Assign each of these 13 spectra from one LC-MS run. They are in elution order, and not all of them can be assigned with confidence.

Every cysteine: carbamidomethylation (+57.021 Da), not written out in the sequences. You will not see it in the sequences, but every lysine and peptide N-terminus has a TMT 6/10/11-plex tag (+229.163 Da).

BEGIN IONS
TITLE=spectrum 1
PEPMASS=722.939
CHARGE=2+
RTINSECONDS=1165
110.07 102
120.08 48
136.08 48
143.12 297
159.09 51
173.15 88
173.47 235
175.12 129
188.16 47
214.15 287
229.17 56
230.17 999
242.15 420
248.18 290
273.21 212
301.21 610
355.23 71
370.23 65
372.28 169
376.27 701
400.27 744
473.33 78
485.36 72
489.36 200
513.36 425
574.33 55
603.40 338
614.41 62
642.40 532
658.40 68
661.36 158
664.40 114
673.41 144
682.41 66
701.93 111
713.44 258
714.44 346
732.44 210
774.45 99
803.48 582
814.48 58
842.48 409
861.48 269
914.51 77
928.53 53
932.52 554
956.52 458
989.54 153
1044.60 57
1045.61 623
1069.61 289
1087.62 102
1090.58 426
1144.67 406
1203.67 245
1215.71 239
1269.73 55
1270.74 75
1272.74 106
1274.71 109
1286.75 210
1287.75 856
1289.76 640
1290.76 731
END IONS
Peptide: AVIEAQ[Deamidated]NIK 99%
Modified residues: deamidation on Q6
Monoisotopic mass: 1443.8703 Da
Residues whose order the peaks leave open: none
Peak annotations: y1 = 376.27 | y2 = 489.36 | y3 = 603.40 | y4 = 732.44 | y5 = 803.48 | y6 = 932.52 | y7 = 1045.61 | y8 = 1144.67 | b1 = 301.21 | b2 = 400.27 | b3 = 513.36 | b4 = 642.40 | b5 = 713.44 | b6 = 842.48 | b7 = 956.52 | b8 = 1069.61 | y4-H2O = 714.44 | y6-H2O = 914.51 | a1 = 273.21 | a2 = 372.28 | a3 = 485.36 | a4 = 614.41 | a6 = 814.48 | a7 = 928.53 | cleaved tag = 230.17

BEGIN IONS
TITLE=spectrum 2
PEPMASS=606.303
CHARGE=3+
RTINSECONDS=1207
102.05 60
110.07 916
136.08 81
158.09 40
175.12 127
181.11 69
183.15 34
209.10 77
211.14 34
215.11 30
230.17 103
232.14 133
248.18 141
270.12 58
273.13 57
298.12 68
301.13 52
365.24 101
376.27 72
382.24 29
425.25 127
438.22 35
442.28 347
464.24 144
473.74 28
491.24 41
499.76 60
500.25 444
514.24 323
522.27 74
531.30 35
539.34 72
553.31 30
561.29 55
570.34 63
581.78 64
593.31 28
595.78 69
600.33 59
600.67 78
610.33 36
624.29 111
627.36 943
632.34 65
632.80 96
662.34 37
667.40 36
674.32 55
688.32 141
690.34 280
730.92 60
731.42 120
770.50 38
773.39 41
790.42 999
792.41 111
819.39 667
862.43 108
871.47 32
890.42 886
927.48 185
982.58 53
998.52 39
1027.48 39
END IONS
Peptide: Q[Ammonia-loss]WYEAHYGQPLGR 70%
Peak annotations: y1 = 175.12 | y2 = 232.14 | y4 = 442.28 | y5 = 570.34 | y6 = 627.36 | y7 = 790.42 | y8 = 927.48 | y8^2 = 464.24 | y9 = 998.52 | y9^2 = 499.76 | b3 = 690.34 | b4 = 819.39 | b5 = 890.42 | b6 = 1027.48 | b6^2 = 514.24 | b7^2 = 595.78 | b8^2 = 624.29 | b9^2 = 688.32 | y1-NH3 = 158.09 | y2-NH3 = 215.11 | y4-NH3 = 425.25 | y5-NH3 = 553.31 | y6-NH3 = 610.33 | y7-NH3 = 773.39 | y9-NH3^2 = 491.24 | a3 = 662.34 | a5 = 862.43 | AH-CO internal = 181.11 | PL-CO internal = 183.15 | AH internal = 209.10 | PL internal = 211.14 | HY-CO internal = 273.13 | HY internal = 301.13 | Imm-E = 102.05 | Imm-H = 110.07 | Imm-Y = 136.08 | cleaved tag = 230.17

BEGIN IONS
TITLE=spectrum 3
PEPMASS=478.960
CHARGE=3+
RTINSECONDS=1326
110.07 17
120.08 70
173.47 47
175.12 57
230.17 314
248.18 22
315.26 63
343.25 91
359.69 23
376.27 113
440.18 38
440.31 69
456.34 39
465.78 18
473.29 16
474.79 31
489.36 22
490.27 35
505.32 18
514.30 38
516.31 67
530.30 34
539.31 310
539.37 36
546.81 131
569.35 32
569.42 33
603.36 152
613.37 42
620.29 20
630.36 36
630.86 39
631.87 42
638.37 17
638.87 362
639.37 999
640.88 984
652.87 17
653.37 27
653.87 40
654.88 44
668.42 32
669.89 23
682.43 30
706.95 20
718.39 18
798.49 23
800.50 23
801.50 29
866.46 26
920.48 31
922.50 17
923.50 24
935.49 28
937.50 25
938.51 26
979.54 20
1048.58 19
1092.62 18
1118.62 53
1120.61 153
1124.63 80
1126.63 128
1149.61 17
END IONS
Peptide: not identified

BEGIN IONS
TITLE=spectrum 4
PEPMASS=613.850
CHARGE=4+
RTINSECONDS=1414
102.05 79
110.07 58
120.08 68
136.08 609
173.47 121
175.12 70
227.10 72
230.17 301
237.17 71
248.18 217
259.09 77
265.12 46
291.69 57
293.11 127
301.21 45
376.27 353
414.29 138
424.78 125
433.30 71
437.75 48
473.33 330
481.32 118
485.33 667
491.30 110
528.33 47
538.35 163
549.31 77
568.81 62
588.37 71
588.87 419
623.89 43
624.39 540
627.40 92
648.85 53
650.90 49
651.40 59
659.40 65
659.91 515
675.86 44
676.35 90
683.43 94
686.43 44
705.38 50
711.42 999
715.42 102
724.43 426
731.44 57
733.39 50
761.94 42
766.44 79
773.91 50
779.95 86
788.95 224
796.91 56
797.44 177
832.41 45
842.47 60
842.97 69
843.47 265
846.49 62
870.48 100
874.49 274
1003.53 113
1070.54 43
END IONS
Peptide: ALAPEYEEAATNLKDK as its M+2 isotope 99%
Modified residues: only the fixed ones
Monoisotopic mass: 2449.3673 Da
Residues whose order the peaks leave open: P4-E5
Peak annotations: y1 = 376.27 | y2 = 491.30 | y3^2 = 424.78 | y4^2 = 481.32 | y5^2 = 538.35 | y6^2 = 588.87 | y7^2 = 624.39 | y8^2 = 659.91 | y9^2 = 724.43 | y10^2 = 788.95 | y11^2 = 870.48 | b1 = 301.21 | b2 = 414.29 | b3 = 485.33 | b5 = 711.42 | b6 = 874.49 | b7 = 1003.53 | y8-H2O^2 = 650.90 | y8-NH3^2 = 651.40 | y9-H2O^2 = 715.42 | y10-H2O^2 = 779.95 | a5 = 683.43 | a6 = 846.49 | PE internal = 227.10 | EE internal = 259.09 | EY-CO internal = 265.12 | EY internal = 293.11 | Imm-E = 102.05 | Imm-Y = 136.08 | cleaved tag = 230.17

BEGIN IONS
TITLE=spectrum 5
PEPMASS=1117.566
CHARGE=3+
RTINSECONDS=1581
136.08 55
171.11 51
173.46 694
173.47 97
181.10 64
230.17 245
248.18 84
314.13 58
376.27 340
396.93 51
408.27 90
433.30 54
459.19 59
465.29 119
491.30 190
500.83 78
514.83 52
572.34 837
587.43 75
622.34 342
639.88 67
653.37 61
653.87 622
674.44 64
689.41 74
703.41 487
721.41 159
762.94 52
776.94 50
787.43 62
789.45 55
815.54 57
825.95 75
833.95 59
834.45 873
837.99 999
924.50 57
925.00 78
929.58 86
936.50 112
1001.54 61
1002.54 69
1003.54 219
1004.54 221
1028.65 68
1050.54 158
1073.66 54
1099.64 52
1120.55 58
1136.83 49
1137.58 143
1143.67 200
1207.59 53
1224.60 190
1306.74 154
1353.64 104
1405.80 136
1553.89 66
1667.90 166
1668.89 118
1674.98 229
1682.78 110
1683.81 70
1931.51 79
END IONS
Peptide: KVENVDYVFDPTMESSNTNVMDK as its M+1 isotope 99%
Modified residues: only the fixed ones
Monoisotopic mass: 3348.6826 Da
Residues whose order the peaks leave open: V2-E3, P11-M13, T18-N19
Peak annotations: y1 = 376.27 | y2 = 491.30 | y3 = 622.34 | y4 = 721.41 | y6 = 936.50 | y7 = 1050.54 | y8 = 1137.58 | y9 = 1224.60 | y10 = 1353.64 | y13 = 1682.78 | b1 = 587.43 | b3 = 815.54 | b3^2 = 408.27 | b4 = 929.58 | b4^2 = 465.29 | b5 = 1028.65 | b5^2 = 514.83 | b6 = 1143.67 | b6^2 = 572.34 | b7 = 1306.74 | b7^2 = 653.87 | b8 = 1405.80 | b8^2 = 703.41 | b9^2 = 776.94 | b10 = 1667.90 | b10^2 = 834.45 | b17^2 = 1207.59 | y8-NH3 = 1120.55 | b12-H2O^2 = 924.50 | DPT internal = 314.13 | PTME internal = 459.19 | Imm-Y = 136.08 | cleaved tag = 230.17 | b12-H2O^2 isotope = 925.00

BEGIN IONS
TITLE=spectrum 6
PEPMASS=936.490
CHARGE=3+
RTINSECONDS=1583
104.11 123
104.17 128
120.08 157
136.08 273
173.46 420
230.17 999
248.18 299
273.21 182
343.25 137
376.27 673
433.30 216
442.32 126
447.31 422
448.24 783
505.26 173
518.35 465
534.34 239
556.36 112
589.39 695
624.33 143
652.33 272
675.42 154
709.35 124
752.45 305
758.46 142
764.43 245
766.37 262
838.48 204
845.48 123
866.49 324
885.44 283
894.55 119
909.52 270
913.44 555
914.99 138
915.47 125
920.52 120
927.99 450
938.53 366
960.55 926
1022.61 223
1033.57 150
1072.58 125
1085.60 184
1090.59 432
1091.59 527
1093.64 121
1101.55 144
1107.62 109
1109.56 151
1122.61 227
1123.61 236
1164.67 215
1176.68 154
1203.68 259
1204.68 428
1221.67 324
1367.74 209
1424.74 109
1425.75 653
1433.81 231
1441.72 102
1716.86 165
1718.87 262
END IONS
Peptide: IVNTTSTSGIYGN[Deamidated]FGQANYAAAK 75%
Peak annotations: y1 = 376.27 | y2 = 447.31 | y3 = 518.35 | y4 = 589.39 | y5 = 752.45 | y6 = 866.49 | y9 = 1122.61 | y12 = 1441.72 | b1 = 343.25 | b2 = 442.32 | b3 = 556.36 | b5 = 758.46 | b6 = 845.48 | b8 = 1033.57 | b9 = 1090.59 | b10 = 1203.68 | b9-H2O = 1072.58 | Imm-F = 120.08 | Imm-Y = 136.08 | cleaved tag = 230.17 | b9 isotope = 1091.59 | y9 isotope = 1123.61

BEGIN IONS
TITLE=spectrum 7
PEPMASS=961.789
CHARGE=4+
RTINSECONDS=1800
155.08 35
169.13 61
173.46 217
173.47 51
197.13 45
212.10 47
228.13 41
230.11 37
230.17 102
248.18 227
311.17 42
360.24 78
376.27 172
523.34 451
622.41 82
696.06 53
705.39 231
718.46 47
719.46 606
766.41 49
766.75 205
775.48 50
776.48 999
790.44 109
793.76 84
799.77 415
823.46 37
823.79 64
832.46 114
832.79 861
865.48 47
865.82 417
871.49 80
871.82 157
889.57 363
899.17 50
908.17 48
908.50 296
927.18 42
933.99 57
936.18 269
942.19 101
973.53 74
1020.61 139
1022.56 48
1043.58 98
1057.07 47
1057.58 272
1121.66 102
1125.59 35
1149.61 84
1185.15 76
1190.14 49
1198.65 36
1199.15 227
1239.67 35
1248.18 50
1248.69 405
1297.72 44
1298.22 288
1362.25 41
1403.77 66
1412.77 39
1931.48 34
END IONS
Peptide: TKQLHEESSFVSNPAPSVVVQTMLGPVFK 99%
Modified residues: only the fixed ones
Monoisotopic mass: 3843.1213 Da
Residues whose order the peaks leave open: T1-F10, V11-N13, P14-A15, P16-S17
Peak annotations: y1 = 376.27 | y2 = 523.34 | y3 = 622.41 | y4 = 719.46 | y4^2 = 360.24 | y5 = 776.48 | y6 = 889.57 | y7 = 1020.61 | y8 = 1121.66 | b10^2 = 823.46 | b13^2 = 973.53 | b15^2 = 1057.58 | b15^3 = 705.39 | b17^2 = 1149.61 | b17^3 = 766.75 | b18^2 = 1199.15 | b18^3 = 799.77 | b19^2 = 1248.69 | b19^3 = 832.79 | b20^2 = 1298.22 | b20^3 = 865.82 | b21^2 = 1362.25 | b21^3 = 908.50 | b22^2 = 1412.77 | b22^3 = 942.19 | b18-H2O^2 = 1190.14 | b19-H2O^2 = 1239.67 | b22-H2O^2 = 1403.77 | GP internal = 155.08 | PV-CO internal = 169.13 | PV internal = 197.13 | QT internal = 230.11 | cleaved tag = 230.17

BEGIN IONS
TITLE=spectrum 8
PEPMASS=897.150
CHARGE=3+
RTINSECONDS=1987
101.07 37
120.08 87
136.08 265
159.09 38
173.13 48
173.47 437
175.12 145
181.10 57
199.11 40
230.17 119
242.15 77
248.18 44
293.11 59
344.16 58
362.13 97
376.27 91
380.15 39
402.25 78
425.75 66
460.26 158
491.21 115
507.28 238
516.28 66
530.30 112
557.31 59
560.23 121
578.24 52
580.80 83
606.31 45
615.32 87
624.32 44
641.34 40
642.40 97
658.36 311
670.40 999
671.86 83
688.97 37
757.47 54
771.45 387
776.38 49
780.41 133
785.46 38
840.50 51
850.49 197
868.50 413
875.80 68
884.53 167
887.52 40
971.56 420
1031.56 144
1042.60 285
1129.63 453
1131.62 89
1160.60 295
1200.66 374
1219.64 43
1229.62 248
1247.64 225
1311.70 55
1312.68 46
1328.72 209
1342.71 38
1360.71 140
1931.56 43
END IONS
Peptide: TEPLPTYESLQASASILQQNLR as its M+1 isotope 99%
Modified residues: only the fixed ones
Monoisotopic mass: 2687.4333 Da
Residues whose order the peaks leave open: T1-E2, P5-T6, N20-L21
Peak annotations: y1 = 175.12 | y3 = 402.25 | y4 = 530.30 | y5 = 658.36 | y6 = 771.45 | y7 = 884.53 | y8 = 971.56 | y9 = 1042.60 | y10 = 1129.63 | y11 = 1200.66 | y12 = 1328.72 | b2 = 460.26 | b3 = 557.31 | b4 = 670.40 | b6 = 868.50 | b7 = 1031.56 | b8 = 1160.60 | b9 = 1247.64 | b10 = 1360.71 | y5-NH3 = 641.34 | y12-NH3 = 1311.70 | b6-H2O = 850.49 | b9-H2O = 1229.62 | b10-H2O = 1342.71 | a4 = 642.40 | a6 = 840.50 | a9 = 1219.64 | PT-H2O internal = 181.10 | PT internal = 199.11 | LQ internal = 242.15 | YE internal = 293.11 | YES-H2O internal = 362.13 | YES internal = 380.15 | PTYE internal = 491.21 | PTYES internal = 578.24 | Imm-Q = 101.07 | Imm-Y = 136.08 | cleaved tag = 230.17

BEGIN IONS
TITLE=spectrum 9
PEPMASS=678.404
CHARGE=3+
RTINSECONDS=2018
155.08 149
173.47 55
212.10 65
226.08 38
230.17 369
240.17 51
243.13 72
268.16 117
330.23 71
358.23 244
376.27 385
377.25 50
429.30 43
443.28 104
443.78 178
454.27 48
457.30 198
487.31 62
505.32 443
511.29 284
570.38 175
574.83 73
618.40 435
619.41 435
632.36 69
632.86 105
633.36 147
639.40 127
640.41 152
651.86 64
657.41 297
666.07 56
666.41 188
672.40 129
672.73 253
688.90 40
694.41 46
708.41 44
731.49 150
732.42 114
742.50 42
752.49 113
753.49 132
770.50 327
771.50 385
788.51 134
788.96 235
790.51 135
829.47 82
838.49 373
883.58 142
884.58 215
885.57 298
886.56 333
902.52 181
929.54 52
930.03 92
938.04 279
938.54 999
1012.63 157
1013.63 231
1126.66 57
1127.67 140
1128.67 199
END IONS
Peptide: unidentified

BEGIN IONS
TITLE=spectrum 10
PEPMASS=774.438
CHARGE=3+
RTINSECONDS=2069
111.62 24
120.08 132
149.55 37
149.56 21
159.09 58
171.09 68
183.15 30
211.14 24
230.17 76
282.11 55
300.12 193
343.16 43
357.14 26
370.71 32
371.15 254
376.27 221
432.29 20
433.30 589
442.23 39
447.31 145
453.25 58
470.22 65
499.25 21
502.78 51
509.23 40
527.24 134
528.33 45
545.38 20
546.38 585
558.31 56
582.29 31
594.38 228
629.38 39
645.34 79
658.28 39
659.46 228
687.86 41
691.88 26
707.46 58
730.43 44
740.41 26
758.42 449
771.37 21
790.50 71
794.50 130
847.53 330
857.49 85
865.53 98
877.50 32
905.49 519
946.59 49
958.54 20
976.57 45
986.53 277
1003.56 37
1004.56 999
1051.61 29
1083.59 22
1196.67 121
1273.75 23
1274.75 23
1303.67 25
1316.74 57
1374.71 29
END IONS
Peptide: VNDSIFVPSDAVGMIIGK as its M+1 isotope 99%
Modified residues: only the fixed ones
Monoisotopic mass: 2319.2914 Da
Residues whose order the peaks leave open: V1-D3, P8-D10
Peak annotations: y1 = 376.27 | y2 = 433.30 | y3 = 546.38 | y4 = 659.46 | y5 = 790.50 | y6 = 847.53 | y7 = 946.59 | y11 = 1316.74 | b3 = 558.31 | b4 = 645.34 | b5 = 758.42 | b6 = 905.49 | b7 = 1004.56 | b10 = 1303.67 | b11 = 1374.71 | b5-H2O = 740.41 | a5 = 730.43 | a6 = 877.50 | a7 = 976.57 | PSD-H2O internal = 282.11 | PSD internal = 300.12 | DAVG internal = 343.16 | PSDA internal = 371.15 | PSDAV internal = 470.22 | PSDAVG internal = 527.24 | Imm-F = 120.08 | cleaved tag = 230.17

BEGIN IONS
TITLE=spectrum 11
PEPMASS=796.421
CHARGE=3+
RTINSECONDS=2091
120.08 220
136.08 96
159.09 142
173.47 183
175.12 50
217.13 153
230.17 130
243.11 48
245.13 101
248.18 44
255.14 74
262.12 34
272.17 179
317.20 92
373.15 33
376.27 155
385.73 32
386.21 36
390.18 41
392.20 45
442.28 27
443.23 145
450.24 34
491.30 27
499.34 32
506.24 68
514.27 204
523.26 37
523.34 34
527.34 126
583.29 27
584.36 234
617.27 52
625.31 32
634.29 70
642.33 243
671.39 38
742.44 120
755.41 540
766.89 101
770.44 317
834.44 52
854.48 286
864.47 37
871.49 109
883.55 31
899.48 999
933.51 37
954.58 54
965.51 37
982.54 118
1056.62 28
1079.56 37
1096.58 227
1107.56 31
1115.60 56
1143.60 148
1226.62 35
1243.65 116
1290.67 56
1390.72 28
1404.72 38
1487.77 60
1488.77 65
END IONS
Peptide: SPIGWEPFFNQVLQAGNPR as its M+1 isotope 99%
Modified residues: only the fixed ones
Monoisotopic mass: 2385.2433 Da
Residues whose order the peaks leave open: P2-I3
Peak annotations: y1 = 175.12 | y2 = 272.17 | y3 = 386.21 | y4 = 443.23 | y5 = 514.27 | y6 = 642.33 | y7 = 755.41 | y8 = 854.48 | y9 = 982.54 | y10 = 1096.58 | y11 = 1243.65 | y12 = 1390.72 | y13 = 1487.77 | b1 = 317.20 | b3 = 527.34 | b4 = 584.36 | b5 = 770.44 | b6 = 899.48 | b8 = 1143.60 | b9 = 1290.67 | b10 = 1404.72 | y2-NH3 = 255.14 | y6-NH3 = 625.31 | y9-NH3 = 965.51 | y10-NH3 = 1079.56 | y11-NH3 = 1226.62 | a3 = 499.34 | a5 = 742.44 | a6 = 871.49 | a8 = 1115.60 | PF-CO internal = 217.13 | NQ internal = 243.11 | PF internal = 245.13 | FN internal = 262.12 | GWE internal = 373.15 | FNQ internal = 390.18 | PFF internal = 392.20 | PFFN internal = 506.24 | PIGWE internal = 583.29 | PFFNQ internal = 634.29 | Imm-F = 120.08 | Imm-W = 159.09 | cleaved tag = 230.17 | y13 isotope = 1488.77

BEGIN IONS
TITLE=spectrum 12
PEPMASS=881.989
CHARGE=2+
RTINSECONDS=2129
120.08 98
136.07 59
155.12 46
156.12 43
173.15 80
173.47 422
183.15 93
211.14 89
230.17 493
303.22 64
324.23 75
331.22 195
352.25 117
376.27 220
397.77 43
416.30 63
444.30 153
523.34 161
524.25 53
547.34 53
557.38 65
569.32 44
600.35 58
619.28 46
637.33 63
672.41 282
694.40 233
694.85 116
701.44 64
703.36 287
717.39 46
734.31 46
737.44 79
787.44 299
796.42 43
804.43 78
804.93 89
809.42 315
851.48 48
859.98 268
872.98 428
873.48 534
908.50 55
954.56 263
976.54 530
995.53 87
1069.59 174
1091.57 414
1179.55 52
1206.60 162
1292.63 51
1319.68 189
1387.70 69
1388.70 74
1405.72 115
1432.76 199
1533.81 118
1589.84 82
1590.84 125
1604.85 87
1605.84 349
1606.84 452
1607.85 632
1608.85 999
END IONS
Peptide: TIIDDFLFGNK plus a sodium ion in place of a proton (+21.982 Da), site not determined 90%
Peak annotations: y1 = 376.27 | y3 = 547.34 | y6 = 954.56 | y7 = 1091.57 | y8 = 1206.60 | y9 = 1319.68 | y10 = 1432.76 | b1 = 331.22 | b2 = 444.30 | b3 = 557.38 | b4 = 672.41 | b5 = 809.42 | b10 = 1387.70 | a1 = 303.22 | a2 = 416.30 | precursor-H2O^2 = 872.98 | precursor-NH3^2 = 873.48 | Imm-F = 120.08 | cleaved tag = 230.17 | b10 isotope = 1388.70

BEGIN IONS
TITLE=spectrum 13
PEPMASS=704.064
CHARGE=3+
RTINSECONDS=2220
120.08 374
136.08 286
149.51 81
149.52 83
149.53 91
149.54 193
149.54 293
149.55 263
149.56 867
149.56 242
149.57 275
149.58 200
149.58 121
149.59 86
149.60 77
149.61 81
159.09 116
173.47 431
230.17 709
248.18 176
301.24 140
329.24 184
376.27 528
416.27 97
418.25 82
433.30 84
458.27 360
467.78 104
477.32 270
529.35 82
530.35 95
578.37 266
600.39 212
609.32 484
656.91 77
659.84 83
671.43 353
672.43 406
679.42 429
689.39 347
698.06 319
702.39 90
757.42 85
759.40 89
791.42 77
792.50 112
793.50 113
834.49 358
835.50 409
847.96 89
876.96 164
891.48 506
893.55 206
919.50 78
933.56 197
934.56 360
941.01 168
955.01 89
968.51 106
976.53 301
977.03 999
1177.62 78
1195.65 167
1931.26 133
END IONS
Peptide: VSLAAYVFDTLTTTK + a sodium ion in place of a proton (+21.982 Da) (site open) 90%
Peak annotations: y1 = 376.27 | y2 = 477.32 | y3 = 578.37 | y4 = 679.42 | y5 = 792.50 | y6 = 893.55 | y8 = 1177.62 | y12^2 = 791.42 | y13^2 = 847.96 | y14^2 = 891.48 | b1 = 329.24 | b2 = 416.27 | b3 = 529.35 | b4 = 600.39 | b5 = 671.43 | b6 = 834.49 | b7 = 933.56 | a1 = 301.24 | precursor-H2O^3 = 698.06 | Imm-F = 120.08 | Imm-Y = 136.08 | cleaved tag = 230.17 | y5 isotope = 793.50

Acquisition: Sample origin: Thermochaetoides thermophila. Sample details: strain: CGMCC 3.17990; material: mycelium; medium: CCM medium; time: 3 days growth; temperature: 30, 50 and 55 °C mixed in one TMT set; fraction: 14. The digest was prepared with trypsin. Note that the data were acquired on Q Exactive Plus with HCD fragmentation.